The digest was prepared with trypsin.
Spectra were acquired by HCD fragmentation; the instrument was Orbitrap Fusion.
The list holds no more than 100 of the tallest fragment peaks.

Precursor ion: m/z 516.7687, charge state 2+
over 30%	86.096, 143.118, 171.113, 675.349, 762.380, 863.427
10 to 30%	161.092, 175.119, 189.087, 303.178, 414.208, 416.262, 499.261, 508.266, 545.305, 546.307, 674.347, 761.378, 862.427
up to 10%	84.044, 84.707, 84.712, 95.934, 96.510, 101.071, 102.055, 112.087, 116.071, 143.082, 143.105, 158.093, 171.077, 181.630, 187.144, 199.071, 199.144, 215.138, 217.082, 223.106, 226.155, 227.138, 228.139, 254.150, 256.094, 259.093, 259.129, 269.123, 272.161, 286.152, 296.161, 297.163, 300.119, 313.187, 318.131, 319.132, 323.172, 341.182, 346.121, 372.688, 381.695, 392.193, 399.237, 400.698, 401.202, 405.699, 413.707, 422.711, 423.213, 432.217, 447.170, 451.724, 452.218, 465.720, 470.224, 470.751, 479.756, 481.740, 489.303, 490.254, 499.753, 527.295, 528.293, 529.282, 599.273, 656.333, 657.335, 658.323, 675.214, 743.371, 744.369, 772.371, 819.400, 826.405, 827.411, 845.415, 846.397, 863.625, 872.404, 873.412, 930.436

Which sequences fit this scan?
GLTSEELQR
Reliability: high

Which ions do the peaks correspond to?
84.044	imm(E-H2O)
86.096	imm(L/I)
101.071	imm(Q)
102.055	imm(E)
112.087	imm(R-NH3)
143.118	a2
158.093	y1-NH3
161.092	int. TS-CO
171.077	int. TS-H2O
171.113	b2
175.119	y1
187.144	int. LT-CO
189.087	int. TS
199.071	int. SE-H2O
215.138	int. LT
217.082	int. SE
254.150	b3-H2O
259.093	int. EE
272.161	b3
286.152	y2-NH3
300.119	int. TSE-H2O
303.178	y2
318.131	int. TSE
341.182	b4-H2O
399.237	y3-NH3
416.262	y3
422.711	y7-H2O^2+
447.170	int. TSEE
470.224	b5-H2O
527.295	y4-H2O
545.305	y4
599.273	b6-H2O
656.333	y5-H2O
674.347	y5
743.371	y6-H2O
761.378	y6
862.427	y7

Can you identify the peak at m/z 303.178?
m/z 303.178 = y2; the last 2 residues (QR), charge 1+.

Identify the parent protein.
Uridine/cytidine kinase UKL1, chloroplastic (UKL1, Q9FKS0), residues 102 to 110; number of other genes with the same peptide: 1.

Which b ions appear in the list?
b2 and b3.